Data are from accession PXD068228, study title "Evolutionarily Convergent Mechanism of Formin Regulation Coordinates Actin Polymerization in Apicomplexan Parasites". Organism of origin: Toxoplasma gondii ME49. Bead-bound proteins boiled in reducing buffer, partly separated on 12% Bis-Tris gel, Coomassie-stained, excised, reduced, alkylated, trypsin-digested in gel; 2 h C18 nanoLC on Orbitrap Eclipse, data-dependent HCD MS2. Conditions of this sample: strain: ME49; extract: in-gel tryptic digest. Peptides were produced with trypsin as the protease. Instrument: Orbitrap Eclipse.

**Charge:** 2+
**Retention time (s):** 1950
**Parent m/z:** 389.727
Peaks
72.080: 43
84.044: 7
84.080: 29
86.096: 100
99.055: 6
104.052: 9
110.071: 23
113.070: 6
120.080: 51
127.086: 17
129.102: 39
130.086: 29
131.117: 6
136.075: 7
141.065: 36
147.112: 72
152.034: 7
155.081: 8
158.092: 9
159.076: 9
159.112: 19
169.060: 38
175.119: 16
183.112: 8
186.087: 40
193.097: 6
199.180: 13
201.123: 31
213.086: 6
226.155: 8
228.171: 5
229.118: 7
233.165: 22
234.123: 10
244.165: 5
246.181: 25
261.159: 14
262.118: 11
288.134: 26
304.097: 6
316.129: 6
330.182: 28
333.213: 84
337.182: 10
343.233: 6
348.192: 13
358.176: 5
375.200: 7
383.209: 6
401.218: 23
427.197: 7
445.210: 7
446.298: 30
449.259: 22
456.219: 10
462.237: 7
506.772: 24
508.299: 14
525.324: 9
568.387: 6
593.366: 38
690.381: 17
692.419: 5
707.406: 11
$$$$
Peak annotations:
147.112,y1
246.181,y2
333.213,y3
446.298,y4
593.366,y5
707.406,y6
186.087,b2
129.102,y1-H2O
130.086,y1-NH3
228.171,y2-H2O
690.381,y6-NH3
169.060,b2-NH3
316.129,b3-NH3
158.092,a2
183.112,internal-IS-H2O
201.123,internal-IS
233.165,internal-FI-CO
234.123,internal-NF-CO
261.159,internal-FI
262.118,internal-NF
330.182,internal-FIS-H2O
348.192,internal-FIS
375.200,internal-NFI
462.237,internal-NFIS
72.080,V immonium
84.080,K-NH3 immonium
86.096,L/I immonium
120.080,F immonium
ID: ANFISVK - high
Modified residues: none; Elemental formula: C36H59N9O10; Calculated monoisotopic mass: 777.4385 Da; Explained intensity: 67%; Bonds covered: 6 of 6; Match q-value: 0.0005; Protein match: Cell division protein CDC48AP (CDC48AP, A0A125YJG8); Protein positions: 788-794; Species: Toxoplasma gondii; Precursor neutral mass: 777.439 Da